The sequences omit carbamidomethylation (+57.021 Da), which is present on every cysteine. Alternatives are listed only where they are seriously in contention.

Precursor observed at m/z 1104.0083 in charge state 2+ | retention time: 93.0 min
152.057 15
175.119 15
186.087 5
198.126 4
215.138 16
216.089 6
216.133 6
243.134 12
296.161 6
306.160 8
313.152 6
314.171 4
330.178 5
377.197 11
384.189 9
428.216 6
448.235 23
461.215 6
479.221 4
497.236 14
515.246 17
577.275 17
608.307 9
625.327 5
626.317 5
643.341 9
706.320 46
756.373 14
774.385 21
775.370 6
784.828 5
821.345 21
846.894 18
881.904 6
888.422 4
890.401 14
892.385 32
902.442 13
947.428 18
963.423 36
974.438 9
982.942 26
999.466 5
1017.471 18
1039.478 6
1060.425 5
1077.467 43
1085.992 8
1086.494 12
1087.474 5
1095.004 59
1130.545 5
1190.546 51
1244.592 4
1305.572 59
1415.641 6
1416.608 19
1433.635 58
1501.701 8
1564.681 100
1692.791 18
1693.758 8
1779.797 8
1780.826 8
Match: EIANSKMQDLNAADEEAAMR
Est. probability: 99%
Formula: C88H147N27O35S2
Explained intensity: 90%
Cleavages seen: 19 of 19
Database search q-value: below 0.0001
Measured neutral mass: 2206.002 Da
Fragment ions:
152.057 15 unassigned
175.119 15 y1
186.087 5 AN internal
198.126 4 SK-H2O internal
215.138 16 a2
216.089 6 unassigned
216.133 6 SK internal
243.134 12 b2
296.161 6 b3-H2O
306.160 8 y2
313.152 6 unassigned
314.171 4 b3
330.178 5 NSK internal
377.197 11 y3
384.189 9 unassigned
428.216 6 b4
448.235 23 y4
461.215 6 NSKM internal
479.221 4 unassigned
497.236 14 b5-H2O
515.246 17 b5
577.275 17 y5
608.307 9 unassigned
625.327 5 b6-H2O
626.317 5 b6-NH3
643.341 9 b6
706.320 46 y6
756.373 14 b7-H2O
774.385 21 b7
775.370 6 unassigned
784.828 5 unassigned
821.345 21 y7
846.894 18 y15(2+)
881.904 6 y16-NH3(2+)
888.422 4 unassigned
890.401 14 y16(2+)
892.385 32 y8
902.442 13 b8
947.428 18 y17(2+)
963.423 36 y9
974.438 9 y18-NH3(2+)
982.942 26 y18(2+)
999.466 5 b9-H2O
1017.471 18 b9
1039.478 6 y19(2+)
1060.425 5 y10-NH3
1077.467 43 y10
1085.992 8 unassigned
1086.494 12 unassigned
1087.474 5 unassigned
1095.004 59 precursor-H2O(2+)
1130.545 5 b10
1190.546 51 y11
1244.592 4 b11
1305.572 59 y12
1415.641 6 y13-H2O
1416.608 19 y13-NH3
1433.635 58 y13
1501.701 8 b14
1564.681 100 y14
1692.791 18 y15
1693.758 8 unassigned
1779.797 8 y16
1780.826 8 unassigned

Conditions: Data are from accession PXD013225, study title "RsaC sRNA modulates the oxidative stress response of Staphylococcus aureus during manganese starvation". The origin of the sample is Staphylococcus aureus. The protein sample was treated with trypsin for digestion.